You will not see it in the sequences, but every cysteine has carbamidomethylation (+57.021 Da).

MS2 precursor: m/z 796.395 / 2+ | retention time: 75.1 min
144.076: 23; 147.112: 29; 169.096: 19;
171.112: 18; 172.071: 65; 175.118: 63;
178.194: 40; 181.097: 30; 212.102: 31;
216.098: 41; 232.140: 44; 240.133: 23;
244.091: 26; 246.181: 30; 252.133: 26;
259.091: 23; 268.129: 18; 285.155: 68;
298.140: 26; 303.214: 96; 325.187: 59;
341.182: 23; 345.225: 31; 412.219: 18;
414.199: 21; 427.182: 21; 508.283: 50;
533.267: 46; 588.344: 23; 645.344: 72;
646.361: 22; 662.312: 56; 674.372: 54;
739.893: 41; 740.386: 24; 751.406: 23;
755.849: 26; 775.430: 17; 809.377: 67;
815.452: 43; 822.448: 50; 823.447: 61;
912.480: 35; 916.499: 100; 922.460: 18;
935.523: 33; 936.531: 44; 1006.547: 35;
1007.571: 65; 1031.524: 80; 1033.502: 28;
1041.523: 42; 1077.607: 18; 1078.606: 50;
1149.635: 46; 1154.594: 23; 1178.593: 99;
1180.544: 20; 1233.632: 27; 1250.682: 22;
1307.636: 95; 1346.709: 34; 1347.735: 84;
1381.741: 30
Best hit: NGLEFDTGIHYIGR (0.99)
Explained intensity: 33%
Bond coverage: 11 of 13
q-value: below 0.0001
Protein: All-trans-retinol 13,14-reductase (RETSAT, Q6NUM9)
Residues: 112-125
Taxon: Homo sapiens
Stretches of unproven order: N1-G2, G8-I9
Peak annotations: 175.12 y1, 232.14 y2, 345.23 y3, 508.28 y4, 645.34 y5, 815.45 y7, 916.50 y8, 1031.52 y9, 1178.59 y10, 1307.64 y11, 172.07 b2, 285.16 b3, 414.20 b4, 268.13 b3-NH3, 144.08 a2

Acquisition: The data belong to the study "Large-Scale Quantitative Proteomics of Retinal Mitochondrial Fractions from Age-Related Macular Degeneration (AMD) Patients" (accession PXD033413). The analysed material came from Homo sapiens. The sample: material: retinal pigment epithelium, organelle-enriched fraction; clinical group: early AMD (Minnesota Grading System stage 2). Enzyme: trypsin. Acquisition instrument: Orbitrap Fusion Lumos.